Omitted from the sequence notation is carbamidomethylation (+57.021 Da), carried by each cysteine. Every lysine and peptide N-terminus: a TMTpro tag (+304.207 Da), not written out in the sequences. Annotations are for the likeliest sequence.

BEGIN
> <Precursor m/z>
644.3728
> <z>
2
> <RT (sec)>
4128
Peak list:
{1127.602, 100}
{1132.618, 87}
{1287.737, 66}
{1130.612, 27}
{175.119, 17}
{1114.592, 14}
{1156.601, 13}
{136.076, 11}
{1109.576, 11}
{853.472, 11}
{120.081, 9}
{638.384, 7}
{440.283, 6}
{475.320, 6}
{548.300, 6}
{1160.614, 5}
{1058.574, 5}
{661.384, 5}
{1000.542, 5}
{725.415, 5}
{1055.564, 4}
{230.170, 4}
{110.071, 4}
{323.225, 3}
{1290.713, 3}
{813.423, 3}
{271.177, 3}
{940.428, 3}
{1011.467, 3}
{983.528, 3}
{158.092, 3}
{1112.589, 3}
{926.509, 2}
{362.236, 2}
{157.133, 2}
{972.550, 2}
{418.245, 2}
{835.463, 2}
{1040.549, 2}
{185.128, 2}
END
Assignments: y1 +R 175.119 | y6 813.423 | y7 +L 926.509 | b1 +G 362.236 | b2 +L 475.320 | b3 +Y 638.384 | b4 +S 725.415 | b5 +Q 853.472 | b6 +F 1000.542 | y1-NH3 158.092 | y2-NH3 271.177 | y3-NH3 418.245 | b5-H2O 835.463 | a6 972.550 | parent 1287.737 | immonium F 120.081 | immonium Y 136.076
Rank 1: GLYSQFLR
Confidence: 99%
Modifications: only the fixed ones | Elemental formula: C54[13C]7H95N13[15N]2O15 | Theoretical neutral mass: 1286.7308 Da | Intensity explained: 33% | Bonds covered: 7 of 7 | Precursor neutral mass: 1286.731 Da

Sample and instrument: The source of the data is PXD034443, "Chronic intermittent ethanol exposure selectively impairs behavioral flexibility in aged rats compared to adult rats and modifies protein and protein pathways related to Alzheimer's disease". Derived from Rattus norvegicus. Experimental condition: material: hippocampus; time: young adult (8 weeks old at start); tmt mix: ethanol gavage and water gavage rats; fraction: 15. The digesting enzyme was trypsin. Acquired on Q Exactive HF.